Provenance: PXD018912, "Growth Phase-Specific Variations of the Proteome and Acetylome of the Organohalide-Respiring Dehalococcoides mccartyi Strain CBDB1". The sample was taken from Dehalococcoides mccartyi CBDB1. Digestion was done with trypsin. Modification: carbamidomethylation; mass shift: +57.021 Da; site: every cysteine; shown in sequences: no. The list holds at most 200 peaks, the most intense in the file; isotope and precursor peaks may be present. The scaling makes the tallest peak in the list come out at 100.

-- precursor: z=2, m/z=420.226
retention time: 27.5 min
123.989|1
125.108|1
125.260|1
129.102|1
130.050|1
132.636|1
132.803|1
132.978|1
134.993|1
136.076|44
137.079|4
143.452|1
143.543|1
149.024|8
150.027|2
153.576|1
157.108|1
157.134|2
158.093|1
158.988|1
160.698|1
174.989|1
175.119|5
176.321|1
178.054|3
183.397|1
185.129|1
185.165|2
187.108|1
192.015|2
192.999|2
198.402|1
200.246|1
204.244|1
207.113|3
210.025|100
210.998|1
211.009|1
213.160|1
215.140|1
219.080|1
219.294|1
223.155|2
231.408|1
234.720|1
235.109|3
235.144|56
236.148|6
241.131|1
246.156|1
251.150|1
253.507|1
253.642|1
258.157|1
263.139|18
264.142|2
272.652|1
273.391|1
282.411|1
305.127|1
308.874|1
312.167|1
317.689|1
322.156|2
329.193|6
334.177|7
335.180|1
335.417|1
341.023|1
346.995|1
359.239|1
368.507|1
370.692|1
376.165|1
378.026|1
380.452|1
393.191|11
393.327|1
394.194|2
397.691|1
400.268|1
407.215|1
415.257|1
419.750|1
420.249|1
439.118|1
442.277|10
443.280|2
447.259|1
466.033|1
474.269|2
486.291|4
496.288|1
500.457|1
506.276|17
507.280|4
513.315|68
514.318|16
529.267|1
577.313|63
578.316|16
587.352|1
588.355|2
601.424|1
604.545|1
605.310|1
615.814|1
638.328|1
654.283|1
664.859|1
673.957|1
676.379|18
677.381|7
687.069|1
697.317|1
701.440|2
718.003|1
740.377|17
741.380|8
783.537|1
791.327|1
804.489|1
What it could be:
1) VYAIAM[Oxidation]R (confidence 99%)
Mods: oxidation on M6 | Chemical formula: C37H62N10O10S | Theoretical neutral mass: 838.4371 Da | Explained intensity: 70% | Source protein: ATP synthase subunit delta (atpH, Q3ZZU0) | Observed mass: 838.437 Da | Stretches of unproven order: none
Ions assigned:
imm Y: 136.076
imm Y isotope: 137.079
y1-H2O: 157.108
AI-CO internal: 157.134
y1-NH3: 158.093
y1: 175.119
AI internal: 185.129
YA-CO internal: 207.113
AM[Oxidation] internal: 219.080
YA internal: 235.109
a2: 235.144
a2 isotope: 236.148
y4++: 253.642
y2-CH4SO: 258.157
b2: 263.139
b2 isotope: 264.142
y2-NH3: 305.127
y2: 322.156
y3-CH4SO: 329.193
b3: 334.177
b3 isotope: 335.180
y6++: 370.692
y3-NH3: 376.165
y3: 393.191
y3 isotope: 394.194
y4-CH4SO: 442.277
y4-CH4SO isotope: 443.280
b4: 447.259
y4: 506.276
y4 isotope: 507.280
y5-CH4SO: 513.315
y5-CH4SO isotope: 514.318
y5: 577.313
y5 isotope: 578.316
y6-CH4SO: 676.379
y6-CH4SO isotope: 677.381
y6: 740.377
y6 isotope: 741.380